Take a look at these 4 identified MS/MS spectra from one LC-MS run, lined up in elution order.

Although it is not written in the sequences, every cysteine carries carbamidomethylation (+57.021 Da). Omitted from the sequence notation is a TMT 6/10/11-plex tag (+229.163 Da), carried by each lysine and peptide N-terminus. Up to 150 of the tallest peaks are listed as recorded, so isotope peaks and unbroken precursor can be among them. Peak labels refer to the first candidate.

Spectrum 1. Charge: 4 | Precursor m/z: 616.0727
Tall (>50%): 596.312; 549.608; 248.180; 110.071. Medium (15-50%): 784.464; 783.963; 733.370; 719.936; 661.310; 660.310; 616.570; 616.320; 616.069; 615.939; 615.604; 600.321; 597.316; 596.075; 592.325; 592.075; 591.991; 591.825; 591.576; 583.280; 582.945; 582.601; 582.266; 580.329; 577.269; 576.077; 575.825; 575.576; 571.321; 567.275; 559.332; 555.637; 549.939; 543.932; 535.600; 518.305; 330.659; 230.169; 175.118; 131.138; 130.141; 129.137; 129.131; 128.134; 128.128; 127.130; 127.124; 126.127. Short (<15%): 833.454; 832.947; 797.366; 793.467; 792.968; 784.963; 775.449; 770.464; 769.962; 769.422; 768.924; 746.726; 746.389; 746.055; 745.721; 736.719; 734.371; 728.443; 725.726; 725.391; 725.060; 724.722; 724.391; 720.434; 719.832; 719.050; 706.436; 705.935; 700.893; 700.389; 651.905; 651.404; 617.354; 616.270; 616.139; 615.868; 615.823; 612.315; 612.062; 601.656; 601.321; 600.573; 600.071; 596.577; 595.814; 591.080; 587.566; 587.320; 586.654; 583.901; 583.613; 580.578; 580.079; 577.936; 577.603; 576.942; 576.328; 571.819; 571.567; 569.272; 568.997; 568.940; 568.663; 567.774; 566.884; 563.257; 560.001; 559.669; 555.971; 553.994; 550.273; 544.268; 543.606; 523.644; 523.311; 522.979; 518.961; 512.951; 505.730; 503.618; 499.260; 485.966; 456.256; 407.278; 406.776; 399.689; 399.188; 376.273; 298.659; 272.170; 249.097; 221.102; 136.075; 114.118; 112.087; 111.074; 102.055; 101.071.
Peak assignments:
101.071 immonium Q
110.071 immonium H
111.074 immonium H isotope
112.087 immonium R-17
126.127 reporter
127.124 reporter
127.130 reporter
128.128 reporter
128.134 reporter
129.131 reporter
129.137 reporter
130.141 reporter
131.138 reporter
136.075 immonium Y
175.118 y(1)
230.169 intact tag
298.659 y(6)-64(2+)
330.659 y(6)(2+)
399.188 y(7)(2+)
399.689 y(7)(2+) isotope
406.776 b(3)-98(2+)
407.278 b(3)-98(2+) isotope
499.260 y(5)-64
512.951 b(8)(3+)
555.637 b(9)(3+)
555.971 b(9)(3+) isotope
563.257 y(5)
591.576 precursor-98(4+)
591.825 precursor-98(4+) isotope
592.075 precursor-98(4+) 2nd isotope
592.325 precursor-98(4+) 3rd isotope
596.312 y(6)-64
597.316 y(6)-64 isotope
600.071 precursor-64(4+)
600.321 precursor-64(4+) isotope
600.573 precursor-64(4+) 2nd isotope
616.069 precursor(4+)
616.320 precursor(4+) isotope
616.570 precursor(4+) 2nd isotope
651.404 b(7)-98(2+)
651.905 b(7)-98(2+) isotope
660.310 y(6)
661.310 y(6) isotope
700.389 b(7)(2+)
700.893 b(7)(2+) isotope
719.832 y(12)(2+)
719.936 b(8)-98(2+)
720.434 b(8)-98(2+) isotope
733.370 y(7)-64
734.371 y(7)-64 isotope
768.924 b(8)(2+)
769.422 b(8)(2+) isotope
783.963 b(9)-98(2+)
784.464 b(9)-98(2+) isotope
784.963 b(9)-98(2+) 2nd isotope
797.366 y(7)
832.947 b(9)(2+)
833.454 b(9)(2+) isotope
Best hit: RKS[+79.9663]LYVNHQHPSGPM[+15.9949]R
Estimated confidence: almost certain

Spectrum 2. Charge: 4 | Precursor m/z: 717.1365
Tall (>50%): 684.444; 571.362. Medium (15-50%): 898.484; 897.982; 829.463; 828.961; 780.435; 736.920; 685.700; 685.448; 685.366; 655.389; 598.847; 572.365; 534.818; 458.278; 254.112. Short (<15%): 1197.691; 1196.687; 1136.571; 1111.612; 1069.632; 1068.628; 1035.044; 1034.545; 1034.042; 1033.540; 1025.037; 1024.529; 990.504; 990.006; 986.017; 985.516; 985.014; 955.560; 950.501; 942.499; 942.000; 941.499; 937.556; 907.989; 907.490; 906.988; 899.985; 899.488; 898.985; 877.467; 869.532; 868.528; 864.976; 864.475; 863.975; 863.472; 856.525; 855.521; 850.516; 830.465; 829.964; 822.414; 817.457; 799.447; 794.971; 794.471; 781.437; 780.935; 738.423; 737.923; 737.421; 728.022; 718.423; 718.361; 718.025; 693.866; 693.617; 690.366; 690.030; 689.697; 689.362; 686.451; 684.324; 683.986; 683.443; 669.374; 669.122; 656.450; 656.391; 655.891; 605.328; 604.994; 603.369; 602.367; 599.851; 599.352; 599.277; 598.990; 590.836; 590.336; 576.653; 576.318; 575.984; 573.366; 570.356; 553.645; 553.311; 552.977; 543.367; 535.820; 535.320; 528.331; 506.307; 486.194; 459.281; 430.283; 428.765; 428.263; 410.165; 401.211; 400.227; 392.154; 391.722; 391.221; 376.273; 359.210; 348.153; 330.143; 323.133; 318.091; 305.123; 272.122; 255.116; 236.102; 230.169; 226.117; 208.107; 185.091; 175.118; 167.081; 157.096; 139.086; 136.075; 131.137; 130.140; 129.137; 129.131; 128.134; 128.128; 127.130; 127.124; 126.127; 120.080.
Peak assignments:
126.127 reporter
127.124 reporter
127.130 reporter
128.128 reporter
128.134 reporter
129.131 reporter
129.137 reporter
130.140 reporter
131.137 reporter
136.075 immonium Y
157.096 int(GV)
167.081 int(PS-18)
175.118 y(1)
185.091 int(PS)
230.169 intact tag
254.112 int(PSS-18)
255.116 int(PSS-18) isotope
272.122 int(PSS)
330.143 int(PSY-18)
348.153 int(PSY)
359.210 b(1)
401.211 y(3)
428.263 y(5)(2+)
428.765 y(5)(2+) isotope
430.283 a(2)
458.278 b(2)
459.281 b(2) isotope
506.307 y(7)(2+)
534.818 y(8)(2+)
535.320 y(8)(2+) isotope
535.820 y(8)(2+) 2nd isotope
543.367 a(3)
552.977 y(13)(3+)
553.311 y(13)(3+) isotope
553.645 y(13)(3+) 2nd isotope
571.362 b(3)
572.365 b(3) isotope
573.366 b(3) 2nd isotope
590.336 y(9)-17(2+)
590.836 y(9)-17(2+) isotope
598.847 y(9)(2+)
599.352 y(9)(2+) isotope
599.851 y(9)(2+) 2nd isotope
655.389 y(10)(2+)
655.891 y(10)(2+) isotope
656.391 y(10)(2+) 2nd isotope
656.450 a(4)
684.444 b(4)
685.448 b(4) isotope
686.451 b(4) 2nd isotope
728.022 y(18)(3+)
736.920 y(11)(2+)
737.421 y(11)(2+) isotope
737.923 y(11)(2+) 2nd isotope
738.423 y(11)(2+) 3rd isotope
780.435 y(12)(2+)
780.935 y(12)(2+) isotope
781.437 y(12)(2+) 2nd isotope
828.961 y(13)(2+)
829.463 y(13)(2+) isotope
829.964 y(13)(2+) 2nd isotope
830.465 y(13)(2+) 3rd isotope
850.516 b(6)-18
855.521 y(5)
856.525 y(5) isotope
863.472 y(14)-98(2+)
863.975 y(14)-98(2+) isotope
864.475 y(14)-98(2+) 2nd isotope
864.976 y(14)-98(2+) 3rd isotope
868.528 b(6)
869.532 b(6) isotope
906.988 y(15)-98(2+)
907.490 y(15)-98(2+) isotope
907.989 y(15)-98(2+) 2nd isotope
937.556 b(7)-18
950.501 y(16)-98(2+)
955.560 b(7)
1068.628 y(8)
1069.632 y(8) isotope
1111.612 b(9)-98
1196.687 y(9)
1197.691 y(9) isotope
Best hit: EVLLPSSSS[+79.9663]PSYLQGGVPKPER
Estimated confidence: highly likely

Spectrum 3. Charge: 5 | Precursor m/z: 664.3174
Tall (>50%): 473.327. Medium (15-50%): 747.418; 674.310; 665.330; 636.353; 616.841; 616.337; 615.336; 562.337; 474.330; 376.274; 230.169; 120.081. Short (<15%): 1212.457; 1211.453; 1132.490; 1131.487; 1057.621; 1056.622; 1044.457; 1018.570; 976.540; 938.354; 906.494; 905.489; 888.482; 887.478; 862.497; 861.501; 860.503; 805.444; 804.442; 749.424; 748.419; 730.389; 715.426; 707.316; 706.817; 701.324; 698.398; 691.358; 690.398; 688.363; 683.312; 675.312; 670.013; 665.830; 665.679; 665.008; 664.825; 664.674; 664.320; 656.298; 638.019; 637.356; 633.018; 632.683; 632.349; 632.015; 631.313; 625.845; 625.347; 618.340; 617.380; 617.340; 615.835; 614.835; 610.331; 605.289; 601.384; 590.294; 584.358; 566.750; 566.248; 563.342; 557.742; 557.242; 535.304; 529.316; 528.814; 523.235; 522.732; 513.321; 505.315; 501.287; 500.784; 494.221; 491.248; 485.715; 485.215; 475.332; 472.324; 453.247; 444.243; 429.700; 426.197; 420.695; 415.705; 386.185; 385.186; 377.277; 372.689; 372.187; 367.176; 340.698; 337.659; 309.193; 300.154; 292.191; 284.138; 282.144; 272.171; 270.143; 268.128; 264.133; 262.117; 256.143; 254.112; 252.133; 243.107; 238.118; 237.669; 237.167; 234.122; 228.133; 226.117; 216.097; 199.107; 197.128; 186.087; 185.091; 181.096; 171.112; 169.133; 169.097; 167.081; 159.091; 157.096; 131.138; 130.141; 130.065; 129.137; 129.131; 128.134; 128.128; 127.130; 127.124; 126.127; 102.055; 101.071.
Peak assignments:
101.071 immonium Q
102.055 immonium E
120.081 immonium F
126.127 reporter
127.124 reporter
127.130 reporter
128.128 reporter
128.134 reporter
129.131 reporter
129.137 reporter
130.141 reporter
131.138 reporter
159.091 immonium W
230.169 intact tag
237.167 y(2)(2+)
237.669 y(2)(2+) isotope
282.144 int(PTT-18)
300.154 int(PTT)
367.176 int(TPW-18)
376.274 y(1)
377.277 y(1) isotope
385.186 int(TPW)
473.327 y(2)
474.330 y(2) isotope
475.332 y(2) 2nd isotope
491.248 b(2)
584.358 y(3)-17
601.384 y(3)
605.289 b(3)
674.310 b(4)-98
675.312 b(4)-98 isotope
698.398 y(4)-17
701.324 int(PWTTSQ)
715.426 y(4)
862.497 y(5)
938.354 b(6)-18
976.540 y(6)
1044.457 b(8)-98
1131.487 b(9)-98
1132.490 b(9)-98 isotope
1211.453 b(9)-18
1212.457 b(9)-18 isotope
Best hit: TCNS[+79.9663]PSEGSPTTPWTTSQINFNQPK
Estimated confidence: highly likely

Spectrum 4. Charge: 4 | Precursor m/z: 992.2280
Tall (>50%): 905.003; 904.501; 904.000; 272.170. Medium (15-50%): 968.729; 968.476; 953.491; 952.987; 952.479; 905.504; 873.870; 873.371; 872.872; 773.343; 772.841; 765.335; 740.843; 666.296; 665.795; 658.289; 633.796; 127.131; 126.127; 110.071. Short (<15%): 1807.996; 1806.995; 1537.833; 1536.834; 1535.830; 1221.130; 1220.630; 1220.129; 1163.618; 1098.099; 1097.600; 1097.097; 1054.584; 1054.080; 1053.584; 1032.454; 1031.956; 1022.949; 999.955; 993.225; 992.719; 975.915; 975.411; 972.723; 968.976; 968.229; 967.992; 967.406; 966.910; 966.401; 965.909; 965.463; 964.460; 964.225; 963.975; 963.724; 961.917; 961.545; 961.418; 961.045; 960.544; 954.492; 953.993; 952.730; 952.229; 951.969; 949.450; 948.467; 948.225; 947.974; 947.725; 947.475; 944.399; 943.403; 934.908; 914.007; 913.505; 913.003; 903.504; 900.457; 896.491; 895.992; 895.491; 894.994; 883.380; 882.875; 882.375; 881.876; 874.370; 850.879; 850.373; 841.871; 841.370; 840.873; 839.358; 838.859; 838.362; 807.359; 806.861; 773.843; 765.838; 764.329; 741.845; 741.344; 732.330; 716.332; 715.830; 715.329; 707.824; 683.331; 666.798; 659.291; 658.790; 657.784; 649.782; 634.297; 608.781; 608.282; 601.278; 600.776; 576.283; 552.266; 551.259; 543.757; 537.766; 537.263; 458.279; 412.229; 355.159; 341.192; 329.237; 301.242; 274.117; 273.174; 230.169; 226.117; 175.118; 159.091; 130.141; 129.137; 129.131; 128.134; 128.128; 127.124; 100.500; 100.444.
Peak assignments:
110.071 immonium H
126.127 reporter
127.124 reporter
127.131 reporter
128.128 reporter
128.134 reporter
129.131 reporter
129.137 reporter
130.141 reporter
159.091 immonium W
175.118 y(1)
226.117 int(PQ)
230.169 intact tag
272.170 y(2)
273.174 y(2) isotope
274.117 int(SW)
301.242 a(1)
329.237 b(1)
341.192 y(3)-98
355.159 int(PQE)
412.229 y(4)-98
458.279 b(2)
551.259 b(8)(2+)
608.282 b(9)(2+)
608.781 b(9)(2+) isotope
665.795 b(10)(2+)
666.296 b(10)(2+) isotope
666.798 b(10)(2+) 2nd isotope
683.331 int(PQETLN)
715.329 b(11)(2+)
715.830 b(11)(2+) isotope
716.332 b(11)(2+) 2nd isotope
764.329 b(12)-17(2+)
772.841 b(12)(2+)
773.343 b(12)(2+) isotope
773.843 b(12)(2+) 2nd isotope
838.362 b(13)(2+)
838.859 b(13)(2+) isotope
839.358 b(13)(2+) 2nd isotope
872.872 b(14)-18(2+)
873.371 b(14)-17(2+)
873.870 b(14)-17(2+) isotope
874.370 b(14)-17(2+) 2nd isotope
881.876 b(14)(2+)
882.375 b(14)(2+) isotope
882.875 b(14)(2+) 2nd isotope
883.380 b(14)(2+) 3rd isotope
900.457 b(7)-64
904.000 y(14)-98(2+)
904.501 y(14)-98(2+) isotope
905.003 y(14)-98(2+) 2nd isotope
905.504 y(14)-98(2+) 3rd isotope
952.987 y(14)(2+)
953.491 y(14)(2+) isotope
953.993 y(14)(2+) 2nd isotope
954.492 y(14)(2+) 3rd isotope
960.544 y(15)-98(2+)
961.045 y(15)-98(2+) isotope
961.545 y(15)-98(2+) 2nd isotope
964.460 b(7)
965.463 b(7) isotope
965.909 b(15)-18(2+)
966.401 b(15)-17(2+)
966.910 b(15)-17(2+) isotope
967.406 b(15)-17(2+) 2nd isotope
1022.949 b(16)-17(2+)
1053.584 y(16)-98(2+)
1054.080 y(16)-98(2+) isotope
1054.584 y(16)-98(2+) 2nd isotope
1097.097 y(17)-98(2+)
1097.600 y(17)-98(2+) isotope
1098.099 y(17)-98(2+) 2nd isotope
1220.129 y(19)-98(2+)
1220.630 y(19)-98(2+) isotope
1221.130 y(19)-98(2+) 2nd isotope
1806.995 y(14)-98
1807.996 y(14)-98 isotope
Best hit: VEM[+15.9949]GTSNHNDVDMSWIPQETLNQINKAS[+79.9663]PR
Estimated confidence: almost certain

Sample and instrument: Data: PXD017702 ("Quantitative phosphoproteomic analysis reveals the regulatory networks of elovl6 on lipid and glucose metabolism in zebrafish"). Species: Danio rerio. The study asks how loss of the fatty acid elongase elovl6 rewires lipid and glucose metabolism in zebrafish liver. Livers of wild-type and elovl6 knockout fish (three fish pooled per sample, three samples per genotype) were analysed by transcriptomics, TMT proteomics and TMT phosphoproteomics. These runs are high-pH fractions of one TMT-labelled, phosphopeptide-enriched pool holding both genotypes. Recorded for this sample: material: liver; extract: IMAC phosphopeptide enrichment; tmt mix: wild type and elovl6 knockout livers. Digestion protease: trypsin. Spectra from Q Exactive Plus, fragmentation method HCD.